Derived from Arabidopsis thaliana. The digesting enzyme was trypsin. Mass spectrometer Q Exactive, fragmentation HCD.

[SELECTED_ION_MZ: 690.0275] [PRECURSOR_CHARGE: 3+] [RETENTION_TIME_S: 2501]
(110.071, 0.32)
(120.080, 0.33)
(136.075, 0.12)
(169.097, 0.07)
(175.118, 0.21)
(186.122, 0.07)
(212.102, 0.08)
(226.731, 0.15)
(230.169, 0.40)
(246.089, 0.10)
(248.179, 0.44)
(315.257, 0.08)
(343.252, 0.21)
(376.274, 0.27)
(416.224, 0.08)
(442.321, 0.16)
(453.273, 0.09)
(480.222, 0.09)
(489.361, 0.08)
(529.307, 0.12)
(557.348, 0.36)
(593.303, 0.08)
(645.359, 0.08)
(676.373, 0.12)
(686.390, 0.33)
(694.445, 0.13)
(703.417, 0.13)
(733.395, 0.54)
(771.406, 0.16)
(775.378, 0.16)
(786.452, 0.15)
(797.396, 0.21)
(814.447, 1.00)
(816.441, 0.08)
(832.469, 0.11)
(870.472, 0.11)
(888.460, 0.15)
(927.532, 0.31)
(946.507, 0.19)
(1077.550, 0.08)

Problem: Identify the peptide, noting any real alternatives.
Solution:
1. [TMT6plex]-LVDEQIMNVGFISM[Oxidation]AR - confident

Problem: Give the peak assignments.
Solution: [(120.080, "imm F"), (175.118, "y1"), (230.169, "tag ion"), (246.089, "MN internal"), (315.257, "a1"), (343.252, "b1"), (416.224, "y4-CH4SO"), (442.321, "b2"), (480.222, "y4"), (529.307, "y5-CH4SO"), (557.348, "b3"), (593.303, "y5"), (676.373, "y6-CH4SO"), (686.390, "b4"), (733.395, "y7-CH4SO"), (786.452, "a5"), (797.396, "y7"), (814.447, "b5"), (832.469, "y8-CH4SO"), (927.532, "b6"), (946.507, "y9-CH4SO"), (1077.550, "y10-CH4SO")]

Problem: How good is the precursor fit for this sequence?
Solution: The calculated value is m/z 690.0305, and the resulting error is -4.3 ppm.

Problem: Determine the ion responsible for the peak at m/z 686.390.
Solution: The identity of the m/z 686.390 peak is b4: the first 4 residues (LVDE), charge 1+.

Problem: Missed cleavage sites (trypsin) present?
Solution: No, none.